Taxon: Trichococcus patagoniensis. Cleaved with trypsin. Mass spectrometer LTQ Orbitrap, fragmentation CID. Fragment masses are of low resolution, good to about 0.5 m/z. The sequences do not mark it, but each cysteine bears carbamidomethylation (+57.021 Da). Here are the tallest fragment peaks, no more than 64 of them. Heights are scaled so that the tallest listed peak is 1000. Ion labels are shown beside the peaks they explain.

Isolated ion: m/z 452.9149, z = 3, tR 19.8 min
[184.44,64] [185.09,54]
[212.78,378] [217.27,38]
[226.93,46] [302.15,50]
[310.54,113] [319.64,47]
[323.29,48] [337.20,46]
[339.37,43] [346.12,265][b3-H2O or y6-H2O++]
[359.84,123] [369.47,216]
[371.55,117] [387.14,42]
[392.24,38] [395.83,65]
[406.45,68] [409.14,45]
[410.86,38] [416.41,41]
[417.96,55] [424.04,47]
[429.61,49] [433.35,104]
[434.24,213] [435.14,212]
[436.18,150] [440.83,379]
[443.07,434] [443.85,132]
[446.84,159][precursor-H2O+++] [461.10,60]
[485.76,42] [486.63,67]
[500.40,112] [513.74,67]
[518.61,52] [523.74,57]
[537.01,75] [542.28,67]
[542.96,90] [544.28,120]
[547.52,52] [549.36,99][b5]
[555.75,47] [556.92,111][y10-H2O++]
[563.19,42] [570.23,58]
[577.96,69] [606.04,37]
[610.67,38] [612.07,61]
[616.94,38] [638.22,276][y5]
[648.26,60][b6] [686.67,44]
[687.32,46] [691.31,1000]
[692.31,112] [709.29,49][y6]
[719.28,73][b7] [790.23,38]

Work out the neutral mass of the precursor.
It comes to 1355.723 Da, via (m/z − 1.00728) × 3.

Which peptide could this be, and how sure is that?
LLHGQVATTW(diox)AK
Confidence: fairly high, 90%

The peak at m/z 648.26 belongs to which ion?
You are looking at b6 at m/z 648.26, which corresponds to the first 6 residues (LLHGQV), charge 1+.

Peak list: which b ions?
b5, b6 and b7.

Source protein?
PTS system mannose-specific EIIAB component (C8U37_10881, A0A2T5IL11), residues 173 to 184.

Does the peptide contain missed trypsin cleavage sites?
No missed cleavages.